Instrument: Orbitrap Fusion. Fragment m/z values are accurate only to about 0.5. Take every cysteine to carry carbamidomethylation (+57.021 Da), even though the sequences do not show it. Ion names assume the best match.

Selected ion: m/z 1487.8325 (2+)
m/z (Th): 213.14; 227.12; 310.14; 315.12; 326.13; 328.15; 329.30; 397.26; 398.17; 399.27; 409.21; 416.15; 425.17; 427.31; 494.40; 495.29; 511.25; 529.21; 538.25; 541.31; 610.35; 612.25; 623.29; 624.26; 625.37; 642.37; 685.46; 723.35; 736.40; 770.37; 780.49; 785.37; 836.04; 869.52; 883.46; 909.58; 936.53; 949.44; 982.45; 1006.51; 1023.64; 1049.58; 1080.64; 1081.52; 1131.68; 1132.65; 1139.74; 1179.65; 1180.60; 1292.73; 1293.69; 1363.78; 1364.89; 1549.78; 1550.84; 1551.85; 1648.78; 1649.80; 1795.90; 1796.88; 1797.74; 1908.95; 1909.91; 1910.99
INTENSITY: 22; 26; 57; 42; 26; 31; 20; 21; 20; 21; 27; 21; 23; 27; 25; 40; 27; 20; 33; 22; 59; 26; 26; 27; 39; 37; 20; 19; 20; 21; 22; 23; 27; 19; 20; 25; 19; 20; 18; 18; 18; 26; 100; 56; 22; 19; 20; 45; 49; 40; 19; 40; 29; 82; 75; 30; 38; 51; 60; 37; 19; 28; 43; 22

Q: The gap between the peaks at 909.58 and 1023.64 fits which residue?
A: A gap of 114.06 fits asparagine (N), residue mass 114.04.

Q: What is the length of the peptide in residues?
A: The peptide has 28 residues.

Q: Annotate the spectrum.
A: 495.29 y4; 610.35 y5 +D; 780.49 y7 +AV; 909.58 y8 +E; 1023.64 y9 +N; 1080.64 y10 +G; 1292.73 y12 +LV; 1363.78 y13 +A; 1549.78 y15 +GE; 1648.78 y16 +V; 1795.90 y17 +F; 1908.95 y18 +L; 227.12 b2 +LI; 328.15 b3 +T; 427.31 b4 +V; 541.31 b5 +N; 642.37 b6 +T; 1006.51 y9-17; 310.14 b3-18; 409.21 b4-18; 624.26 b6-18; 625.37 b6-17; 949.44 b9-18; 1049.58 b10-17; 399.27 a4; 1179.65 y11 or b11; 1081.52 y10 iso1; 1293.69 y12 iso1; 1364.89 y13 iso1; 1550.84 y15 iso1; 1796.88 y17 iso1

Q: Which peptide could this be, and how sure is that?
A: LITVNTPDLVLFVGEALVGNEAVDQLVK(+8.01), probability 99%

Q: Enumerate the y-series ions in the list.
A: y4, y5, y7, y8, y9, y10, y12, y13, y15, y16, y17 and y18.

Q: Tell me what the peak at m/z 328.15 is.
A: The identity of the m/z 328.15 peak is b3: the first 3 residues (LIT), charge 1+.